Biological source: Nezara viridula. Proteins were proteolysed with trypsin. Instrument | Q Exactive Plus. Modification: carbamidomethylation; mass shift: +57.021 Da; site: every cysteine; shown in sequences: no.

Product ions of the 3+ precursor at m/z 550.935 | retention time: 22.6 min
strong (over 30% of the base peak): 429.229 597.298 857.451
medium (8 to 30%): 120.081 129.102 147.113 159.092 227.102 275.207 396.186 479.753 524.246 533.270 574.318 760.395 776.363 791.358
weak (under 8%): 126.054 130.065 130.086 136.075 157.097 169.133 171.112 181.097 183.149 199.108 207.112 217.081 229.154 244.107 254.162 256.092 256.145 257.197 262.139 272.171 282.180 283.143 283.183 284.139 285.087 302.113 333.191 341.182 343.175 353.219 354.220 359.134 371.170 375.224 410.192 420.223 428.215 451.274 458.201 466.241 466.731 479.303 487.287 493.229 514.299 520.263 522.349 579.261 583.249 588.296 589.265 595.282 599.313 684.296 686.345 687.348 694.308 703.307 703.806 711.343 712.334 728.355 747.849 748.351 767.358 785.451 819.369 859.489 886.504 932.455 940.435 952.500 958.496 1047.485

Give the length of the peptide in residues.
A total of 14 residues.

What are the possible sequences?
VGWDPRPDESHLDK - 99%

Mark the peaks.
147.113 = y1, 262.139 = y2, 375.224 = y3, 599.313 = y5, 728.355 = y6, 940.435 = y8, 597.298 = y10(2+), 747.849 = y12(2+), 776.363 = y13(2+), 157.097 = b2, 343.175 = b3, 458.201 = b4, 130.086 = y1-NH3, 588.296 = y10-H2O(2+), 767.358 = y13-H2O(2+), 129.102 = a2, 359.134 = internal GWD, 466.241 = internal DPRP, 595.282 = internal PRPDE, 159.092 = Imm-W, 748.351 = y12(2+)+i